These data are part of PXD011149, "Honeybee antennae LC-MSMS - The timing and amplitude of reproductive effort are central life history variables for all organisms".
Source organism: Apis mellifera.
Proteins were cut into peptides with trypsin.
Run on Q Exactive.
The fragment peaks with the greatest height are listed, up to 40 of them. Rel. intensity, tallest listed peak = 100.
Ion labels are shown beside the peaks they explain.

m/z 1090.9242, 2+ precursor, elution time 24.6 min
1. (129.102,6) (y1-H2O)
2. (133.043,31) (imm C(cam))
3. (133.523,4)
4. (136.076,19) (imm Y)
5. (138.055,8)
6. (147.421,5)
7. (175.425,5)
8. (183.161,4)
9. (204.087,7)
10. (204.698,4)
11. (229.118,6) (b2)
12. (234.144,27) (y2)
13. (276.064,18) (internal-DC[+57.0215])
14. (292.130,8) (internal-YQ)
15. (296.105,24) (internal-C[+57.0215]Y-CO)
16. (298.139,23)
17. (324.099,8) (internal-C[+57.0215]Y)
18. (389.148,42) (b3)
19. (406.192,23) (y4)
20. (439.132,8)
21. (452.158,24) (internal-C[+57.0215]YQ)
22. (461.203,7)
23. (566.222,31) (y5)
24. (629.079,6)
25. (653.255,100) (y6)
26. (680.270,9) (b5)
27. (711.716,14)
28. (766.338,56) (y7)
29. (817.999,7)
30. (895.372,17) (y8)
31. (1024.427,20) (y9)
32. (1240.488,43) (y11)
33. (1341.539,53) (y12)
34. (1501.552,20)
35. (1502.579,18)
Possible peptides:
1) LDC[+57.0215]YQC[+57.0215]TSEEELSC[+57.0215]GDSK [0.99]
Modifications: carbamidomethylation on C3, carbamidomethylation on C6 and carbamidomethylation on C14; Molecular formula: C85H133N23O38S3; Monoisotopic mass: 2179.8344 Da; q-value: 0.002; Source protein: Uncharacterized protein LOC725645 isoform X1 (725645, A0A7M7LQN4); Organism: Apis mellifera; Observed mass: 2179.834 Da; Termini: one end was not made by the enzyme